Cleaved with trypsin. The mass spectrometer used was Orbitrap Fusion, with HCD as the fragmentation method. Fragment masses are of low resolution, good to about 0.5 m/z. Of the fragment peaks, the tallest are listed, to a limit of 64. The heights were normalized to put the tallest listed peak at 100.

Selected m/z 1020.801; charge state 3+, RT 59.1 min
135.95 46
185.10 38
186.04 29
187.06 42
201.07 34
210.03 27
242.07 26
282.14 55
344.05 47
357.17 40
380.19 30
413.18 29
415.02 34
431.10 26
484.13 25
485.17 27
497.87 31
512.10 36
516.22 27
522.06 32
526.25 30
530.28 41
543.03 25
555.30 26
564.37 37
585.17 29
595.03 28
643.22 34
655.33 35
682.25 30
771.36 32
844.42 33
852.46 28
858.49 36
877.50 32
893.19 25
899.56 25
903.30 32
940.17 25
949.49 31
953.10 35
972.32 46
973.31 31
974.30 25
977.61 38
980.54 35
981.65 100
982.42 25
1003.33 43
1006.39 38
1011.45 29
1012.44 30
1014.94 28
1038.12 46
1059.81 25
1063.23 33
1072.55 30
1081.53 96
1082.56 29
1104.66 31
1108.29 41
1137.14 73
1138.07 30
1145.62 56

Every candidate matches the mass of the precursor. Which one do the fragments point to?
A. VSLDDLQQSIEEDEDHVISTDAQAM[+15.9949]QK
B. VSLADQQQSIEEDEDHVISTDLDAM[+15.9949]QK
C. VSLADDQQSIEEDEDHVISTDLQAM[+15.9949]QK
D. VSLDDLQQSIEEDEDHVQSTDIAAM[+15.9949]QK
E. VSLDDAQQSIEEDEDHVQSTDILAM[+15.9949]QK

Candidate D, VSLDDLQQSIEEDEDHVQSTDIAAM[+15.9949]QK. Totals of matched b and y ions: 13 for A, 2 for B, 2 for C, 15 for D and 5 for E.

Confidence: 99%
Peaks accounted for: {"b2": 187.06, "b4": 415.02, "b5": 530.28, "y5": 564.37, "b6": 643.22, "b7": 771.36, "y15^2": 852.46, "y8": 893.19, "b8": 899.56, "y9": 980.54, "y17^2": 981.65, "precursor-H2O^3": 1014.94, "y18^2": 1038.12, "y19^2": 1081.53, "y10": 1108.29, "y20^2": 1145.62}